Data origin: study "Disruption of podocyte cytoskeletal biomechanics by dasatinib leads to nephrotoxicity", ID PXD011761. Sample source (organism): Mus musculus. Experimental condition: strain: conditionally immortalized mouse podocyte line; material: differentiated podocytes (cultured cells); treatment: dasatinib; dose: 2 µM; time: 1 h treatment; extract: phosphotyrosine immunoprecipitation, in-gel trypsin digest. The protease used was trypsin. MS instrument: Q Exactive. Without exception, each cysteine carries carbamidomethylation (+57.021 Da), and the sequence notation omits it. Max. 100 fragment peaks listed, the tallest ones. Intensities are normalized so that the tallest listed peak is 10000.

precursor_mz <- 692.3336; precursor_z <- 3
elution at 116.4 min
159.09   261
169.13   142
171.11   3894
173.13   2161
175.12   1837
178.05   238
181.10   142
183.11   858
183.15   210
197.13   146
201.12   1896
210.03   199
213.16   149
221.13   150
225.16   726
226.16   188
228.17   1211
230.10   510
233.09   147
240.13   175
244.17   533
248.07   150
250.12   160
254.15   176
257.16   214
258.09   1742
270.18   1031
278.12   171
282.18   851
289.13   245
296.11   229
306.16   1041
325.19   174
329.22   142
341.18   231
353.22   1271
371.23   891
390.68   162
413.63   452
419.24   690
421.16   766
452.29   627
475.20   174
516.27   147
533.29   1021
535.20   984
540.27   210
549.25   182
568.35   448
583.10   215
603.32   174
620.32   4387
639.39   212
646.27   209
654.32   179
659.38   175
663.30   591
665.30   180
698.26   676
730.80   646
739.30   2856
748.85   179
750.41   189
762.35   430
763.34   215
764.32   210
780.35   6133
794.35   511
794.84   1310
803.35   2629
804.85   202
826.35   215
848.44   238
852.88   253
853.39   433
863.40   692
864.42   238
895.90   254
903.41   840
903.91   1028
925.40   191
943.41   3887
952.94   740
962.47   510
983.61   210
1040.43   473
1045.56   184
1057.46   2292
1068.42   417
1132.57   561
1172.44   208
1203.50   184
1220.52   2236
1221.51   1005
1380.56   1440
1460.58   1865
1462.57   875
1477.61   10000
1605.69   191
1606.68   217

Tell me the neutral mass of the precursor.
With 1.00728 as the proton mass, (m/z − 1.00728) × 3 = 2073.979 Da.

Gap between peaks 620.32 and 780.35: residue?
The observed gap, 160.03, agrees with the residue mass of cysteine (C) with carbamidomethylation, 160.03.

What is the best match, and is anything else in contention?
1. GLVTVKPCYNYCSNIMR (99%)

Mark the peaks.
b2: 171.11
int VT-CO: 173.13
y1: 175.12
int VT-H2O: 183.11
int VT: 201.12
int LV: 213.16
int KP: 226.16
int VK: 228.17
int PC-CO: 230.10
int CS: 248.07
int YN-CO: 250.12
int PC: 258.09
b3: 270.18
int YN: 278.12
y2-NH3: 289.13
y2: 306.16
int TVK: 329.22
b4-H2O: 353.22
b4: 371.23
y6²⁺: 390.68
y3: 419.24
int PCY: 421.16
b5-H2O: 452.29
int CSNI: 475.20
y4-NH3: 516.27
y4: 533.29
int PCYN: 535.20
int KPCY: 549.25
y5: 620.32
int PCYNY: 698.26
y11-NH3²⁺: 730.80
y11²⁺: 739.30
b13-NH3²⁺: 763.34
y6: 780.35
y12-H2O²⁺: 794.35
y12-NH3²⁺: 794.84
y12²⁺: 803.35
y13²⁺: 852.88
y13²⁺+i: 853.39
y14²⁺: 903.41
y14²⁺+i: 903.91
y7-H2O: 925.40
y7: 943.41
y15²⁺: 952.94
y8-NH3: 1040.43
y8: 1057.46
b10: 1132.57
y9-NH3: 1203.50
y9: 1220.52
y10: 1380.56
y11-NH3: 1460.58
y11: 1477.61
y12: 1605.69

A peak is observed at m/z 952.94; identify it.
The ion at m/z 952.94 is y15²⁺, corresponding to the last 15 residues (VTVKPCYNYCSNIMR), charge 2+.

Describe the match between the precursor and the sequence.
Expected m/z 692.3339; deviation -0.4 ppm.

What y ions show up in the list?
y1, y2, y3, y4, y5, y6, y7, y8, y9, y10, y11, y12, y13, y14 and y15.